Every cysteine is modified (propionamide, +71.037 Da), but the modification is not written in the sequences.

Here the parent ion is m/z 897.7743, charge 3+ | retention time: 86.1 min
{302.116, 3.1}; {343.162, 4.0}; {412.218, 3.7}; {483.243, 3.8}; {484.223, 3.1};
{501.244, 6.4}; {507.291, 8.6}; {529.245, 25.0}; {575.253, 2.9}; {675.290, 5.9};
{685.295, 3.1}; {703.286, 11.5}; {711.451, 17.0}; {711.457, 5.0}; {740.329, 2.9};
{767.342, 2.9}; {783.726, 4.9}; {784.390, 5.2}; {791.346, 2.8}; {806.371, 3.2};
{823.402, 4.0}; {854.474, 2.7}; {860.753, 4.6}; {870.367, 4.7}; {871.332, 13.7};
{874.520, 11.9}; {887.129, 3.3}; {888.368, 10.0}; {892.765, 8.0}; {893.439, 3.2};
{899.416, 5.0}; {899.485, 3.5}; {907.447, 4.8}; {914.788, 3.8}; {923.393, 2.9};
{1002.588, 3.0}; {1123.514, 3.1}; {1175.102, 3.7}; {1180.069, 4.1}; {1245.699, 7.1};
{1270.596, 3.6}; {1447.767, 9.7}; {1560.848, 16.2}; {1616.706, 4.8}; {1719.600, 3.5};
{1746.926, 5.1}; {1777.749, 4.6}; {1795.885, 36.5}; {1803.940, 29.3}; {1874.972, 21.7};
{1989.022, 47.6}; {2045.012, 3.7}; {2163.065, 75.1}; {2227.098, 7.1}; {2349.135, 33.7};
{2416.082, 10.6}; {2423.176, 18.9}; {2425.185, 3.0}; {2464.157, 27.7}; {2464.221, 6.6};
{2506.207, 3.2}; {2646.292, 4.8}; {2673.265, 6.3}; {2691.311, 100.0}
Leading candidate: GGLDWCNAGWLSDGSVQYPITKPR [0.99]
Mods: only the fixed ones | Explained intensity: 68% | Bonds covered: 13 of 23 | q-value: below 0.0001 | Protein match: Hyaluronan and proteoglycan link protein 1 (HAPLN1, P10915) | Taxon: Homo sapiens
Peak labels: 711.451 = y6 | 874.520 = y7 | 1002.588 = y8 | 1245.699 = y11 | 1447.767 = y13 | 1560.848 = y14 | 1746.926 = y15 | 1803.940 = y16 | 1874.972 = y17 | 1989.022 = y18 | 2163.065 = y19 | 2349.135 = y20 | 2464.157 = y21 | 343.162 = b4 | 529.245 = b5 | 703.286 = b6 | 888.368 = b8 | 870.367 = b8-H2O | 871.332 = b8-NH3 | 501.244 = a5 | 675.290 = a6 | 2691.311 = prec | 302.116 = int DW

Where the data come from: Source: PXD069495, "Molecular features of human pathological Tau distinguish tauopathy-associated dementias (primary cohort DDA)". The analysed material came from Homo sapiens. Enzyme: trypsin. Measured on timsTOF Pro.